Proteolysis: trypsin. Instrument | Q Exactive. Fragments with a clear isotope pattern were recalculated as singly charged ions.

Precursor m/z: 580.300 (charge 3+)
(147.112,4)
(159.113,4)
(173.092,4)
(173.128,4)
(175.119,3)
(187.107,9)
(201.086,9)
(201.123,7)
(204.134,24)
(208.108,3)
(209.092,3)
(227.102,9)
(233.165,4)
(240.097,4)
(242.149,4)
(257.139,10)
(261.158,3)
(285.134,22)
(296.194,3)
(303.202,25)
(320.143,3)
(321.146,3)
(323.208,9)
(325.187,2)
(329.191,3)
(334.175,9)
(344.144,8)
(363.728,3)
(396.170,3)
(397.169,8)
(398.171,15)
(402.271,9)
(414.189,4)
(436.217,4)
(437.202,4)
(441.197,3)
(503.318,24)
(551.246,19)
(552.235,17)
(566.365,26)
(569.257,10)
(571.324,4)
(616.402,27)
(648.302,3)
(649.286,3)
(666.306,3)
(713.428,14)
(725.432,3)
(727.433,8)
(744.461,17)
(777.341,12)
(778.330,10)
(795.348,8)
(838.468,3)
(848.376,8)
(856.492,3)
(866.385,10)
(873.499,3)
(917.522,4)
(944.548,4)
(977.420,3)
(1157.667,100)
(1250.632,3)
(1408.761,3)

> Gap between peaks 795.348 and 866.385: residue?
Observed difference: 71.037. Matching residue: alanine (A). Residue mass: 71.037.

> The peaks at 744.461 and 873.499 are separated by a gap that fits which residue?
A residue mass of 129.043, that of glutamate (E), matches the observed gap of 129.038.

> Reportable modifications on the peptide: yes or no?
The answer is no.

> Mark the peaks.
147.112 y1, 173.092 int(EA-CO), 173.128 int(TV-CO), 187.107 y2-NH3, 201.086 int(EA), 201.123 int(TV), 204.134 y2, 208.108 b2-H2O, 209.092 b2-NH3, 227.102 int(PE), 242.149 int(QL), 303.202 y3, 344.144 int(LDD), 363.728 y7-H2O++, 402.271 y4, 436.217 b4-H2O, 437.202 b4-NH3, 441.197 int(PLDD), 503.318 y5, 551.246 b5-H2O, 552.235 b5-NH3, 569.257 b5, 616.402 y6, 648.302 b6-H2O, 649.286 b6-NH3, 666.306 b6, 727.433 y7-NH3, 744.461 y7, 777.341 b7-H2O, 778.330 b7-NH3, 795.348 b7, 848.376 b8-H2O, 866.385 b8, 873.499 y8, 944.548 y9, 977.420 b9-H2O

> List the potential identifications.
{"QPLDDPEAEQLTVVGK": "very strong"}